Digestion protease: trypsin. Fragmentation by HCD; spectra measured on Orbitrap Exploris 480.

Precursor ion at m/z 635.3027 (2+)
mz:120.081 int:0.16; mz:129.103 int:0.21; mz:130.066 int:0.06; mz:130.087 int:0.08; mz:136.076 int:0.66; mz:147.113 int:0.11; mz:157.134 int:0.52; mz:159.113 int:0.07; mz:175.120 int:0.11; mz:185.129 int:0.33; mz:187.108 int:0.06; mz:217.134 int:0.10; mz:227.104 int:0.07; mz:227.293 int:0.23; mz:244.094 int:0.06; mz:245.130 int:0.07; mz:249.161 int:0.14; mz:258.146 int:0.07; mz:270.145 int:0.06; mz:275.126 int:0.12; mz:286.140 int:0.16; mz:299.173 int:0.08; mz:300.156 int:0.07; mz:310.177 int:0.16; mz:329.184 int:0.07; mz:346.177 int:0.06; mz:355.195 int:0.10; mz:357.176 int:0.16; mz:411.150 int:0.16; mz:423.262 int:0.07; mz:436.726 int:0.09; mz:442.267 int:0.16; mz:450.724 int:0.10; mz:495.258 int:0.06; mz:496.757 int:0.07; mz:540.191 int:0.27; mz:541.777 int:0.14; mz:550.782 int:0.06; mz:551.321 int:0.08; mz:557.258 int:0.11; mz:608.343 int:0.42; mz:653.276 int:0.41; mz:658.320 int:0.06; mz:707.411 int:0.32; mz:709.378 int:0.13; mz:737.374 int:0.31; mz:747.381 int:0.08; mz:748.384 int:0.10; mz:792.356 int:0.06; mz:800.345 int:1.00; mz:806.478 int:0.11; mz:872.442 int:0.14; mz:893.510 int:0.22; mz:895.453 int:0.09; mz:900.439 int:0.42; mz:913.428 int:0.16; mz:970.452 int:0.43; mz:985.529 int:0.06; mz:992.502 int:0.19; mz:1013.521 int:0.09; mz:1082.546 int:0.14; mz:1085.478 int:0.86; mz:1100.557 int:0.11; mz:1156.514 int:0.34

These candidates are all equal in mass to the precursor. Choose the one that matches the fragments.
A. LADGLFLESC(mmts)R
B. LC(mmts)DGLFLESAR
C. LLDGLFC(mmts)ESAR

Best fit: A
Matched b and y ions stand at 12 for A, 2 for B and 2 for C.

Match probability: 0.99
Peaks accounted for: 800.345 (y(6)) | 1085.478 (y(9)) | 157.134 (a(2)) | 970.452 (y(8)) | 653.276 (y(5)) | 1156.514 (y(10)) | 185.129 (b(2)) | 540.191 (y(4)) | 357.176 (b(4)) | 913.428 (y(7)) | 120.081 (immonium F) | 411.150 (y(3)) | 286.140 (int(DGL)) | 175.120 (y(1)) | 300.156 (b(3)) | 329.184 (a(4)) | 244.094 (int(ADG))